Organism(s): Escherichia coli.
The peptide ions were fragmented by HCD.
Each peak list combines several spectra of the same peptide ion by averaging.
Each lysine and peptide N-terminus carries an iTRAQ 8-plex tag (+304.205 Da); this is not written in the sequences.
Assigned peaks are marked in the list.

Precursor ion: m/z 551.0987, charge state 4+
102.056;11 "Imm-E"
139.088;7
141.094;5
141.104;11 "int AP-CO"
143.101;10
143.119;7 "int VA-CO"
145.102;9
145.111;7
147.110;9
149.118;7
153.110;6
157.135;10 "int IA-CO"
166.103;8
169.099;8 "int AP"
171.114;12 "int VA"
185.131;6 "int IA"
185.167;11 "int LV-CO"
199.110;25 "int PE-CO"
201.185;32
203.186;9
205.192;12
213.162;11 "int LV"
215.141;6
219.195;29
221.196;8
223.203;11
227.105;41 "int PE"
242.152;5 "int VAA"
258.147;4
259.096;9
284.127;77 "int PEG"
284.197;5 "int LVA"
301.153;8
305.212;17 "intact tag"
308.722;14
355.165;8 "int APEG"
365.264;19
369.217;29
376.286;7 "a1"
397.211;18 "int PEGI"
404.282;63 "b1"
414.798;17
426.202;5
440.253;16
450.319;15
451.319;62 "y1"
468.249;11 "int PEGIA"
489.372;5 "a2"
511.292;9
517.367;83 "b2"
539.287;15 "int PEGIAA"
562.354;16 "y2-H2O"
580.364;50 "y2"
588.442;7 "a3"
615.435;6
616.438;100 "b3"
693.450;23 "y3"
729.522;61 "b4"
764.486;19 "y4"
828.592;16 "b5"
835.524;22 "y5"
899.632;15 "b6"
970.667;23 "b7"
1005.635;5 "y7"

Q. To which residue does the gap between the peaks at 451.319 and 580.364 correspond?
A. Difference 129.045, in line with glutamate (E) (residue mass 129.043).

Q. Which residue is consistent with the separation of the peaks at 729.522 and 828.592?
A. That is a gap of 99.070, so it matches valine (V) (residue mass 99.068).

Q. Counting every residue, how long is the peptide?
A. A total of 16 residues.

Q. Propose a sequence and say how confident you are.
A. VLVLVAAPEGIAALEK
Estimated probability: 99%
Close rivals: n/a

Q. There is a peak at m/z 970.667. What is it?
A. The m/z 970.667 peak is b7, meaning the first 7 residues (VLVLVAA), charge 1+.